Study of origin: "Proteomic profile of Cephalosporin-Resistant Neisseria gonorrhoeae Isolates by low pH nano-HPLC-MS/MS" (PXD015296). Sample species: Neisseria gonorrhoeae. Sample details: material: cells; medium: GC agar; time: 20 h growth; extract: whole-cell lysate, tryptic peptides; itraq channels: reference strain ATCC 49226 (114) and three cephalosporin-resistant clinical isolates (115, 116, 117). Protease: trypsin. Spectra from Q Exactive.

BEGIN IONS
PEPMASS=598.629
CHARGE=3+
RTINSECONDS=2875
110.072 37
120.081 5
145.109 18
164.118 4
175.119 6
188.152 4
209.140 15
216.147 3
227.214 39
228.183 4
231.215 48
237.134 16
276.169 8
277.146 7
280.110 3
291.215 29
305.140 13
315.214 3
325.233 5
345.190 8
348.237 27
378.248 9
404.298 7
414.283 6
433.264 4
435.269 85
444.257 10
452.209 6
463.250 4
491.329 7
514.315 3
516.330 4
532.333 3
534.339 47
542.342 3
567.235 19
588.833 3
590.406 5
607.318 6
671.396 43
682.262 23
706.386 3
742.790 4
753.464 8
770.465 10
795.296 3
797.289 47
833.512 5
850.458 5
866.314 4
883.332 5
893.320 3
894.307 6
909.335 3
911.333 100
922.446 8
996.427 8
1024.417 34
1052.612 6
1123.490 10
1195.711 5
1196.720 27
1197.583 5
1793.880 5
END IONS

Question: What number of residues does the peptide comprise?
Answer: Peptide length = 13 residues.

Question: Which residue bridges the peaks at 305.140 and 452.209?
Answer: Gap 147.069: phenylalanine (F), residue mass 147.068.

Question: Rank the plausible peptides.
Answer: [+144.1021]-C[+57.0215]FDDDNIVHVSGK[+144.1021]
Certainty: 0.99
Lower-ranked matches: n/a

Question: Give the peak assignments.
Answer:
mz,ion
110.072,H immonium
120.081,F immonium
145.109,whole tag
209.140,internal VH-CO
237.134,internal VH
277.146,a1
291.215,y1
305.140,b1
348.237,y2
435.269,y3
452.209,b2
516.330,y4-H2O
534.339,y4
567.235,b3
671.396,y5
682.262,b4
770.465,y6
797.289,b5
883.332,a6
893.320,b6-H2O
894.307,b6-NH3
911.333,b6
996.427,a7
1024.417,b7
1123.490,b8
1793.880,p

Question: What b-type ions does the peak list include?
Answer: b1, b2, b3, b4, b5, b6, b7 and b8.

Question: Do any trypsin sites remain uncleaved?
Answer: None were missed.

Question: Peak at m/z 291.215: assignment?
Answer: At m/z 291.215: y1, corresponding to the last residue (K), charge 1+.